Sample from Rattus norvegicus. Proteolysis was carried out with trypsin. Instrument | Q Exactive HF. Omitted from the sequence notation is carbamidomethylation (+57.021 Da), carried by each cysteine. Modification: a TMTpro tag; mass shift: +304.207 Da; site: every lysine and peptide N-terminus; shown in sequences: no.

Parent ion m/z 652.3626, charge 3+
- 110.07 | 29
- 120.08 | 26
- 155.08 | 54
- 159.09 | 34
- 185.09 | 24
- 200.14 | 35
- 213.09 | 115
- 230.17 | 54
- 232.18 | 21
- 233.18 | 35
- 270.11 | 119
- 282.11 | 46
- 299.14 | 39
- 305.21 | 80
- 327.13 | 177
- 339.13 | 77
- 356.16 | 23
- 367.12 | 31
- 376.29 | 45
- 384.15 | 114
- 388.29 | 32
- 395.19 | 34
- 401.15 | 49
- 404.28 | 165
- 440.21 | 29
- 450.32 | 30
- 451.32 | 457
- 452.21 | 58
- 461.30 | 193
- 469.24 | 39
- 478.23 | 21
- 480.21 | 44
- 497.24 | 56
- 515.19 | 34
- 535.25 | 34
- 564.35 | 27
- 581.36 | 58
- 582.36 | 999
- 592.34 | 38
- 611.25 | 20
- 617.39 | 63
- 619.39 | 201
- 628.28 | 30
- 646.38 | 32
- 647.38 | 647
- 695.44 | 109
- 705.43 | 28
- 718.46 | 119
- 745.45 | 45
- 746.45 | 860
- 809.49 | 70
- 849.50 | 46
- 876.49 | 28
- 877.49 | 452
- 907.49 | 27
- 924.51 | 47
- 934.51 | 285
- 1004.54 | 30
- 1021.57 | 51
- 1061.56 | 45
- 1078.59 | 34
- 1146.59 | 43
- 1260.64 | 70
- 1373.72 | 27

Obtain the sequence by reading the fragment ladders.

Precursor (3+) at m/z 652.3626: neutral mass 1954.066 Da.

The y ladder begins at 19.018 (water plus a proton) and is read from the C-terminus:
y1 451.32: +432.30 = K(+304.21)
y2 582.36: +131.04 = M
y3 695.44: +113.08 = L/I
y4 809.49: +114.05 = N
y5 924.51: +115.02 = D
y6 1021.57: +97.06 = P
y7 1078.59: +57.02 = G
Last y ion to whole peptide (MH+): 876.48 = a stretch of undetermined residues

Series: b; read from: N-terminus; start: a proton (1.007):
b1 404.28: +403.27 = V with the terminal +304.21
b2 461.30: +57.02 = G
b3 647.38: +186.08 = W
b4 746.45: +99.07 = V
b5 877.49: +131.04 = M
b6 934.51: +57.02 = G
b8 1146.59: +212.08 = possibly D + P
b9 1260.64: +114.05 = N
b10 1373.72: +113.08 = L/I
Subtracting water and the last b ion from MH+: 563.34 = possibly K(+304.21) + M

With a calculated mass of 1954.067 Da, VGWVMGPDNIMK is the matched peptide. These steps cannot tell L from I.

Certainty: very strong, 99%
Assigned peaks:
- 582.36: y2
- 746.45: b4
- 647.38: b3
- 451.32: y1
- 877.49: b5
- 934.51: b6
- 619.39: a3
- 461.30: b2
- 327.13: int. PDN
- 404.28: b1
- 718.46: a4
- 270.11: int. GPD
- 213.09: int. PD
- 384.15: int. GPDN
- 695.44: y3
- 305.21: cleaved tag
- 809.49: y4
- 1260.64: b9
- 155.08: int. GP
- 1021.57: y6
- 401.15: int. MGPD
- 924.51: y5
- 849.50: a5
- 1061.56: y7-NH3
- 376.29: a1
- 1146.59: b8
- 159.09: Imm-W
- 1078.59: y7
- 1004.54: y6-NH3
- 440.21: int. PDNI
- 1373.72: b10
- 564.35: y2-H2O
- 907.49: y5-NH3
- 185.09: int. PD-CO